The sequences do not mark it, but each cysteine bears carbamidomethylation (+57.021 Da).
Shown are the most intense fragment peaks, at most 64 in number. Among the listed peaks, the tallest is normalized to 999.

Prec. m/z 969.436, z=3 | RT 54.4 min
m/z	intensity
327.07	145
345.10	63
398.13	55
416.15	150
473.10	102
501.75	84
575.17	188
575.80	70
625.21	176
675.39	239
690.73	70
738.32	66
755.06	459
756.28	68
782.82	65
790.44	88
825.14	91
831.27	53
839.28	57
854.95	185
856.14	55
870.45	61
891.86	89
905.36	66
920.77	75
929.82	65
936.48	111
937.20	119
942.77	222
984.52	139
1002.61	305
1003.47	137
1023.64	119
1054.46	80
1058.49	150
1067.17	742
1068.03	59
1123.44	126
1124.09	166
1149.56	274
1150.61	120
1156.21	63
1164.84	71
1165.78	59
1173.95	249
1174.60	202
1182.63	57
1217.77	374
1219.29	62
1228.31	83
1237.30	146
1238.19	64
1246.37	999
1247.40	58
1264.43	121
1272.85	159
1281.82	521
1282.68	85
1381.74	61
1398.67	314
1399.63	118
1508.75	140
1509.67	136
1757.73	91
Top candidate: [Formyl]-MGQAGSTISNSHAQPFDFPDDSQNAKK (fairly high, 85%); else something unlisted (very low, 15%)
Mods: formylation on the N-terminus
Calculated monoisotopic mass: 2905.2937 Da
Explained intensity: 70%
Bonds covered: 14 of 26
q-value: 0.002
Organism: Mus musculus
Neutral mass: 2905.286 Da
Fragment annotation: y6 = 675.39, y7 = 790.44, y8 = 905.36, y9 = 1002.61, y9++ = 501.75, y10 = 1149.56, y13 = 1508.75, y13++ = 755.06, y18++ = 1023.64, y19++ = 1067.17, y20++ = 1123.44, y21++ = 1173.95, y22++ = 1217.77, y23++ = 1246.37, y23+++ = 831.27, y24++ = 1281.82, b3 = 345.10, b4 = 416.15, b5 = 473.10, b14 = 1398.67, b17 = 1757.73, b26+++ = 920.77, y9-H2O = 984.52, y23-H2O++ = 1237.30, b3-H2O = 327.07, b4-H2O = 398.13, b12-NH3 = 1182.63, b14-H2O++ = 690.73, b17-H2O++ = 870.45, y24-H2O++ or b24-NH3++ = 1272.85, y9 iso1 = 1003.47, y10 iso1 = 1150.61, b14 iso1 = 1399.63, y13 iso1 = 1509.67

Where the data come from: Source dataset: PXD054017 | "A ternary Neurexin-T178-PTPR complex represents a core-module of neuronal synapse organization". The study covers Mus musculus and Rattus norvegicus. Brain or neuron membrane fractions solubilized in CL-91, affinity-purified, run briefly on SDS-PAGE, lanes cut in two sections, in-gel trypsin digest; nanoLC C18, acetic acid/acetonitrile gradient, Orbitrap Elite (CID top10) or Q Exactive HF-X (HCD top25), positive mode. Recorded for this sample: material: brain membrane fraction; treatment: affinity purification with anti-NXPH3; method: Orbitrap Elite, CID top10. Digestion: trypsin. Fragmentation mode: CID. The fragment scans are low resolution (about ±0.5 m/z).